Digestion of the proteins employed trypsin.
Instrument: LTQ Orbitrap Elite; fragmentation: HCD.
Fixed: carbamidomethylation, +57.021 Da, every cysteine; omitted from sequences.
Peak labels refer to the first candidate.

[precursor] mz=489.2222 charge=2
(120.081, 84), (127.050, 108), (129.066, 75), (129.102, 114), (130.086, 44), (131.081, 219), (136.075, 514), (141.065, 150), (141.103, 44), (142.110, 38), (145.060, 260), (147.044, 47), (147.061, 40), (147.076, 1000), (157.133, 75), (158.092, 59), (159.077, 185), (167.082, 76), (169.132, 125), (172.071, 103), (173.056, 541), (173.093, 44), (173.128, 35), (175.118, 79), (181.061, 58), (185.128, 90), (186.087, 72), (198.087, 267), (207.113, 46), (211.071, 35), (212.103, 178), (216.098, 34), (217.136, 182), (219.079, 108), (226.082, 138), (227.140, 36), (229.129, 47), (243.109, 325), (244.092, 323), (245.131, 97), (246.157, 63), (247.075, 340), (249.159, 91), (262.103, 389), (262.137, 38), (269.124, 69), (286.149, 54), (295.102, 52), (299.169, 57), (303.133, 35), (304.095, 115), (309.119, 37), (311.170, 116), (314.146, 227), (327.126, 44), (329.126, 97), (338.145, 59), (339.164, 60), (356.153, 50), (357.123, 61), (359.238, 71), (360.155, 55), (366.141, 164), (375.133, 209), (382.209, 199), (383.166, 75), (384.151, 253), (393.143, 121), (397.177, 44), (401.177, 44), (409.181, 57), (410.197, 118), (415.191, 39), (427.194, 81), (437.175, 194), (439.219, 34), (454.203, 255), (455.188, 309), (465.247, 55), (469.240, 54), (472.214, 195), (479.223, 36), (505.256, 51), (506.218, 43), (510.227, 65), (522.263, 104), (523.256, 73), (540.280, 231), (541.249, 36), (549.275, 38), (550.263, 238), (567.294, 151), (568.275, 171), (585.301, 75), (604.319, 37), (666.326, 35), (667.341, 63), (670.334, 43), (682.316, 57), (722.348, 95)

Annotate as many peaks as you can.
147.076 is y2 +GA | 262.103 is y3 +D | 393.143 is y4 +M | 159.077 is b2 +GT | 401.177 is b5 +AGN | 472.214 is b6 +A | 585.301 is b7 +L | 129.066 is y2-H2O | 244.092 is y3-H2O | 375.133 is y4-H2O | 141.065 is b2-H2O | 212.103 is b3-H2O | 269.124 is b4-H2O | 383.166 is b5-H2O | 384.151 is b5-NH3 | 454.203 is b6-H2O | 455.188 is b6-NH3 | 568.275 is b7-NH3 | 131.081 is a2 | 243.109 is AGN internal | 299.169 is NAL internal | 304.095 is MDG internal | 314.146 is AGNA internal

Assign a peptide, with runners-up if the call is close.
* GTAGNALMDGA, very high, 99%

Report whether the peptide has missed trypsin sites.
Missed sites: 0.

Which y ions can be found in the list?
y2, y3 and y4.

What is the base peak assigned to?
m/z 147.076, ion y2, the last 2 residues (GA), charge 1+.

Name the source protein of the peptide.
Fibrinogen beta chain (FGB, P02675), residues 377 to 387.